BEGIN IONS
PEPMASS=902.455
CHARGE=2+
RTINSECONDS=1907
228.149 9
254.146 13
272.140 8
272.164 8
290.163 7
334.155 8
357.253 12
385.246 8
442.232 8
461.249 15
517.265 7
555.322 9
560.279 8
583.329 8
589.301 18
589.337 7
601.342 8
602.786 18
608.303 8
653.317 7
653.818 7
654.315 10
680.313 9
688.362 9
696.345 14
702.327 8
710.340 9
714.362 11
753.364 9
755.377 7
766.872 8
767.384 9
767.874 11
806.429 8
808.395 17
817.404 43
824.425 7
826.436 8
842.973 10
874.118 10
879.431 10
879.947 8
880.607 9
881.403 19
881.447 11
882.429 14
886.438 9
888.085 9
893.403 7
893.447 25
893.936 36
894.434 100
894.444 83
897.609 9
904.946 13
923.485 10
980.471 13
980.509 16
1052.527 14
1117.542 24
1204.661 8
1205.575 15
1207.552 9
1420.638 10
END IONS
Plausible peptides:
  GITINTSHVEYQTANR (99%)
Chemical formula: C76H122N24O27 | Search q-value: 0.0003 | From protein: Elongation factor Tu (tuf, A0A5C6KNL7) | Residues: 60-75 | Order not fixed by the main ion series: G1-I2, T13-R16
Peak identities: y4 (461.249), y5 (589.301), y7 (881.403), y8 (980.471), y9 (1117.542), y10++ (602.786), y11++ (653.317), y12++ (710.340), y13++ (766.872), y14++ (817.404), b3 (272.164), b4 (385.246), b8 (824.425), b9 (923.485), b10 (1052.527), b11++ (608.303), y2-NH3 (272.140), y14-H2O++ (808.395), b3-H2O (254.146), b8-H2O (806.429), prec-H2O++ (893.447), prec-NH3++ (893.936), y11++ M+1 (653.818), y11++ M+2 (654.315)

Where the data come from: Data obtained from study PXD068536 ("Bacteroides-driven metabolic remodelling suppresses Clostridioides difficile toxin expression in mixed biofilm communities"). Species: Phocaeicola dorei CL02T00C15. Sample conditions: strain: CL02T00C15; medium: SAB+ broth. Protease: trypsin. Measurements were performed with timsTOF Pro as the instrument.